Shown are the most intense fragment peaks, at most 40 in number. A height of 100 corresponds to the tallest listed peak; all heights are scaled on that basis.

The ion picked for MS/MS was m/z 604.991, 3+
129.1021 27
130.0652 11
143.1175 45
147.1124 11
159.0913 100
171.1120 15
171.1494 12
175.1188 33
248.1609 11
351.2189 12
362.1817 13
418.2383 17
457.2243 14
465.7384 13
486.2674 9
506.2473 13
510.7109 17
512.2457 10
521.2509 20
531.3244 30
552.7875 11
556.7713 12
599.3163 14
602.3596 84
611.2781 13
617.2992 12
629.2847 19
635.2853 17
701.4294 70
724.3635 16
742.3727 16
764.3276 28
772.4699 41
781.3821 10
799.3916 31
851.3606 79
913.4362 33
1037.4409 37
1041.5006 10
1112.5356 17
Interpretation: ELRDDLGNQAVALKDR
P(correct): 99%
Other contenders: nothing close
Modifications: none; Formula: C75H129N25O27; Monoisotopic mass: 1811.9490 Da; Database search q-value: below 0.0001; Observed mass: 1811.951 Da; Order taken from the database: E1-D5, K14-D15
Interpreted peaks:
| m/z | ion |
|---|---|
| 175.1188 | y_1 |
| 351.2189 | y_6²⁺ |
| 418.2383 | y_3 |
| 457.2243 | b_8²⁺ |
| 512.2457 | b_9-H2O²⁺ |
| 521.2509 | b_9²⁺ |
| 531.3244 | y_4 |
| 556.7713 | b_10²⁺ |
| 599.3163 | p-NH3³⁺ |
| 602.3596 | y_5 |
| 611.2781 | b_5-H2O |
| 629.2847 | b_5 |
| 701.4294 | y_6 |
| 724.3635 | b_6-H2O |
| 742.3727 | b_6 |
| 772.4699 | y_7 |
| 781.3821 | b_7-H2O |
| 799.3916 | b_7 |
| 913.4362 | b_8 |
| 1041.5006 | b_9 |
| 1112.5356 | b_10 |
Probably mixed in: GLWSEEEETK (2+, m/z 604.28): y_1 147.1124, b_2 171.1120, y_2 248.1609, y_4 506.2473, y_5 635.2853, y_6 764.3276, y_7 851.3606, y_8 1037.4409

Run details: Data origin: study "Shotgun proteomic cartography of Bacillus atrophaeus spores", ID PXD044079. Sample species: Bacillus atrophaeus ATCC 9372. Recorded for this sample: strain: ATCC 9372; material: spores; extract: SDS-PAGE single band, trypsin digest. The digestion used trypsin. Instrument | Q Exactive HF.